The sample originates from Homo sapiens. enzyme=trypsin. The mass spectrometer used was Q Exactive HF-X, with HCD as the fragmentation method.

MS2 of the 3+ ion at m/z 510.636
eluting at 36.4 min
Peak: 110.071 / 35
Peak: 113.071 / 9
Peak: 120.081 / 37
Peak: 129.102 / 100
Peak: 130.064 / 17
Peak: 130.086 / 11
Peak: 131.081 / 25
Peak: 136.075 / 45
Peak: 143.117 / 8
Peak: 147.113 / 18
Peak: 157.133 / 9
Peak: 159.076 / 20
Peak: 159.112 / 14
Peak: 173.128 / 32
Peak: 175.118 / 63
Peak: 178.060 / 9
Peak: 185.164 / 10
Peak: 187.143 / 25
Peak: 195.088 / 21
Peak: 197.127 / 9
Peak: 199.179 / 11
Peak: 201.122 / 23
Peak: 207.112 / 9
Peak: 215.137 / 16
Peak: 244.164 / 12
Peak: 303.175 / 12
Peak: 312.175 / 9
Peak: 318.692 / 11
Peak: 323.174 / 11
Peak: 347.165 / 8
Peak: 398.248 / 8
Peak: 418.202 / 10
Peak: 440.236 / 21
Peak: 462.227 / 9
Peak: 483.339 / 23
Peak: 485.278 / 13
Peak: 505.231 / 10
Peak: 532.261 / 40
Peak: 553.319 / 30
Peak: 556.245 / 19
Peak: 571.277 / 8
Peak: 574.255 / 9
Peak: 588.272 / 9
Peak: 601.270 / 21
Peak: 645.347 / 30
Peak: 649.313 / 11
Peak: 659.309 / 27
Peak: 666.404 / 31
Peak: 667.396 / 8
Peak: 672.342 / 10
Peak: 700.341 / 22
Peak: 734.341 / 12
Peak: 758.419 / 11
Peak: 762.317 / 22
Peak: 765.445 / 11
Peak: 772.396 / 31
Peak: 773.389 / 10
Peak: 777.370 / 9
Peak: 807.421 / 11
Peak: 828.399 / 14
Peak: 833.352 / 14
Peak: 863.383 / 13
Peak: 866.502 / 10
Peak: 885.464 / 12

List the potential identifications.
GHKELVTVLLQHR
Assignment confidence: firm, 99%

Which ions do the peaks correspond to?
175.118 [y1] | 110.071 [immonium H] | 666.404 [y5] | 553.319 [y4] | 195.088 [b2] | 440.236 [y3] | 765.445 [prec++] | 312.175 [y2]